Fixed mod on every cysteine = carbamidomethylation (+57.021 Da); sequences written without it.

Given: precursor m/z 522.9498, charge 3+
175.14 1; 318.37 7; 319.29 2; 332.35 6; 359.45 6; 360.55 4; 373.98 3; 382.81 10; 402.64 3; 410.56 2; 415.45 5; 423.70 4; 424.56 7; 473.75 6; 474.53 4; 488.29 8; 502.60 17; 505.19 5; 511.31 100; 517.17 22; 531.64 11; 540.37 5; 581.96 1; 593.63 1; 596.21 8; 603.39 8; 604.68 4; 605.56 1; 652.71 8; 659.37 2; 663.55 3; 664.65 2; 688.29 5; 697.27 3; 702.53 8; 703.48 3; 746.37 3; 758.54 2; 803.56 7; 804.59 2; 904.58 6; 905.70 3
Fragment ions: y3 +LAR 359.45, y4 +E 488.29, y5 +D 603.39, y6 +V 702.53, y7 +T 803.56, y8 +T 904.58, b6 663.55, b6^2 332.35, b7^2 +T 382.81, b10^2 +TVD 540.37, b10-H2O^2 531.64, b11-H2O^2 or b11-NH3^2 596.21, prec-H2O^3 517.17, y6 iso1 703.48, y7 iso1 804.59, y8 iso1 905.70
Interpretation: RLAQGHTTVDELAR (99%)
Modifications: none; Calculated monoisotopic mass: 1565.8274 Da; Precursor error: +0.1 ppm; Explained intensity: 36%; Backbone bonds with an ion: 6 of 13; From protein: Plectin (PLEC, Q15149); Residues: 2808-2821; Species: Homo sapiens; Neutral mass: 1565.828 Da

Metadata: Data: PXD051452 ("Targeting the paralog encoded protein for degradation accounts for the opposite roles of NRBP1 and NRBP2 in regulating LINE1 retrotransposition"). This one is from Homo sapiens. Conditions of this sample: strain: MCF-7; material: cells; extract: immunoprecipitate, in-gel trypsin digest. Peptides were generated by digestion with trypsin. Low-resolution MS/MS; allow 0.5 m/z on fragment masses.